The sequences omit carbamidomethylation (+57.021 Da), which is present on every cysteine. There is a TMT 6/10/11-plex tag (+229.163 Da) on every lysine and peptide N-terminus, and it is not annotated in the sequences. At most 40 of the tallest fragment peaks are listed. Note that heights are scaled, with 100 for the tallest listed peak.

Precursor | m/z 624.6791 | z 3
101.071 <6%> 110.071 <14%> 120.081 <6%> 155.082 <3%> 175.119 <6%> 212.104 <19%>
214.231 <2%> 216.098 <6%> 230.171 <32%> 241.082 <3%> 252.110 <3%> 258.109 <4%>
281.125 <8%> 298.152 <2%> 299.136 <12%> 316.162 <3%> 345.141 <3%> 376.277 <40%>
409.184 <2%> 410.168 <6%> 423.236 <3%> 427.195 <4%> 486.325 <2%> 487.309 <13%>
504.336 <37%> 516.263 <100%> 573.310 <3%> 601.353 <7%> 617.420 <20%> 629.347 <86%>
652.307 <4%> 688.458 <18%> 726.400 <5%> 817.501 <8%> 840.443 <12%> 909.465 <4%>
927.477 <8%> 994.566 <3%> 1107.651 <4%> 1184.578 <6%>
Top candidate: GGGDLPNSQEALQK
Estimated confidence: confident, 99%
Molecular formula: C74[13C]8H136N20[15N]2O27; Matched intensity: 87%; Backbone bonds with an ion: 10 of 13; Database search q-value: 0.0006; Organism: Homo sapiens; Measured neutral mass: 1871.015 Da; Residues whose order the peaks leave open: G1-D4
What each peak is:
101.071,Imm-Q
212.104,internal PN
216.098,internal SQ
230.171,cleaved tag
258.109,internal QE
281.125,internal PNS-H2O
299.136,internal PNS
345.141,internal SQE
376.277,y1
427.195,internal PNSQ
486.325,y2-H2O
487.309,y2-NH3
504.336,y2
516.263,b4
601.353,a5
617.420,y3
629.347,b5
688.458,y4
726.400,b6
817.501,y5
840.443,b7
909.465,b8-H2O
927.477,b8
1184.578,b10

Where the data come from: Source species: Homo sapiens. Sample details: strain: iPSC line with NKX2-1 GFP and SFTPC tdTomato reporters; material: iPSC-derived alveolar epithelial type 2 cells; genotype: doxycycline-inducible KRAS G12D in AAVS1; extract: whole proteome; tmt mix: doxycycline vs vehicle. The protease used was trypsin. Spectrometer: Q Exactive HF-X. The peak lists were processed by MaxQuant, which moves fragments of known charge to their 1+ m/z.